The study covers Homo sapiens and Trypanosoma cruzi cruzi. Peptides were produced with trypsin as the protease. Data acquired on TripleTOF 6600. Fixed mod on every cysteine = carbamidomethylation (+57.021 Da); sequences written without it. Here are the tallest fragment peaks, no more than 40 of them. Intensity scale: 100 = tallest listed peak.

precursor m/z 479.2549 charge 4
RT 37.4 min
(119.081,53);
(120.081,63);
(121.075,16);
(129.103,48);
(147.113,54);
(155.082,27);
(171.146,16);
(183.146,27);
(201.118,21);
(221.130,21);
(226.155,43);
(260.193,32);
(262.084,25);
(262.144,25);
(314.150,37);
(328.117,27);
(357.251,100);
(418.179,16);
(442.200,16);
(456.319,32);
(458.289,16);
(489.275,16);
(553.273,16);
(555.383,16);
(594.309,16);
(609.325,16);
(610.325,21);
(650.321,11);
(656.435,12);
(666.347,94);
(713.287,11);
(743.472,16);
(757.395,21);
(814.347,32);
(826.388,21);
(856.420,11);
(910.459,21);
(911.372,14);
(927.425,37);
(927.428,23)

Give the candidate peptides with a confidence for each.
  TCPKPDDLPFSTVVPLK (0.99)

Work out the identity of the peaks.
120.081 F immonium; 129.103 y1-18; 147.113 y1; 260.193 y2; 262.084 b2; 328.117 int PDD; 357.251 y3; 456.319 y4; 555.383 y5; 656.435 y6; 666.347 int PKPDDL; 743.472 y7; 814.347 b7; 927.425 b8

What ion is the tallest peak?
Peak at m/z 357.251, assigned y3: the last 3 residues (PLK), charge 1+.

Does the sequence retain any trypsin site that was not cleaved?
Missed sites: 0.